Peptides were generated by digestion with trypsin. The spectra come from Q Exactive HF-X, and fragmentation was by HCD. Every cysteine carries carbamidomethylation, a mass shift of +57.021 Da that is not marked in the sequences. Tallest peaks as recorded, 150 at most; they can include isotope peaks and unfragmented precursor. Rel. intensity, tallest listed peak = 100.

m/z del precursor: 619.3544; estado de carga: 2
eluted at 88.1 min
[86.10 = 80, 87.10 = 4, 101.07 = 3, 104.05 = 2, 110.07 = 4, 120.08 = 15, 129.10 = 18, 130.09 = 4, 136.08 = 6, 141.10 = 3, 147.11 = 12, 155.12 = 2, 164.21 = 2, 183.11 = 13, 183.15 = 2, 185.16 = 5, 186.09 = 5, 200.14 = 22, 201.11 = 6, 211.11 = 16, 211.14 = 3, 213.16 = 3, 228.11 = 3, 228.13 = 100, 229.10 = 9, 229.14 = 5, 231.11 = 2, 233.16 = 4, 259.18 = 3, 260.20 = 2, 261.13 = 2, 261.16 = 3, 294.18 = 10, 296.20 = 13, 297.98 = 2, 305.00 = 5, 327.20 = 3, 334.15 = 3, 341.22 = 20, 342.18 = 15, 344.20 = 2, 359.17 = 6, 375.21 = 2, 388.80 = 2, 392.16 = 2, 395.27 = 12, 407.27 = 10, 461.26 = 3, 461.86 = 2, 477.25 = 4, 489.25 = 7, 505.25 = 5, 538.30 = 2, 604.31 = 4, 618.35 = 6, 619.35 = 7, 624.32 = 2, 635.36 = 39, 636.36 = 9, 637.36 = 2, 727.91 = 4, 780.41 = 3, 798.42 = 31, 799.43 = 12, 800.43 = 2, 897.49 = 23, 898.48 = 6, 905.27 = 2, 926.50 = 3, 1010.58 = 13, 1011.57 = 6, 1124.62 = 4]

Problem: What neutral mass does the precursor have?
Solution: 1236.694 Da, the result of (m/z minus 1.00728) times 2.

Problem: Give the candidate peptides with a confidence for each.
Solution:
- LNIVYPMLFK (firm)

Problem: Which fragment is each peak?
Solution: 86.10 is imm L/I | 87.10 is imm L/I isotope | 104.05 is imm M | 120.08 is imm F | 129.10 is y1-H2O | 130.09 is y1-NH3 | 136.08 is imm Y | 147.11 is y1 | 185.16 is int(IV-CO) | 200.14 is a2 | 201.11 is int(PM-CO) | 211.11 is b2-NH3 | 213.16 is int(IV) | 228.13 is b2 | 229.10 is int(PM) | 229.14 is b2 isotope | 233.16 is int(LF-CO) | 261.13 is int(YP) | 261.16 is int(LF) | 294.18 is y2 | 327.20 is int(NIV) | 341.22 is b3 | 342.18 is int(PML) | 392.16 is int(YPM) | 407.27 is y3 | 489.25 is int(PMLF) | 505.25 is int(YPML) | 538.30 is y4 | 635.36 is y5 | 636.36 is y5 isotope | 798.42 is y6 | 799.43 is y6 isotope | 800.43 is y6 2nd isotope | 897.49 is y7 | 898.48 is y7 isotope | 1010.58 is y8 | 1124.62 is y9

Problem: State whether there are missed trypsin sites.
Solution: Zero missed sites.

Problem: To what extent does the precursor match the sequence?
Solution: The calculated m/z equals 619.3543; accordingly, the error equals +0.2 ppm.

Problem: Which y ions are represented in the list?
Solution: y1, y2, y3, y4, y5, y6, y7, y8 and y9.

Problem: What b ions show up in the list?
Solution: b2 and b3.